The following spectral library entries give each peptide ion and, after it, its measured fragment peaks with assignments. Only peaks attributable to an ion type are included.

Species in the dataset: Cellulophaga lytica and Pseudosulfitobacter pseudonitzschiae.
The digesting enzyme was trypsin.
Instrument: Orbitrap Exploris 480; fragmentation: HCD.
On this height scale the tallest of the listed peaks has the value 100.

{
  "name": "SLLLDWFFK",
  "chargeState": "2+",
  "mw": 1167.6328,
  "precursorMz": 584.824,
  "productMz": [173.128,201.123,855.439,968.537,742.354,294.182,441.250,627.337,950.505,314.207,302.114,147.112,159.093],
  "ab": [100,50,34,34,29,18,17,14,10,9,8,8,8],
  "label": ["a2+","b2+","y6+","y7+","y5+","y2+","y3+","y4+","y7-H2O+","b3+","internal-DW","y1+","W immonium"]
}
Confidence: 99%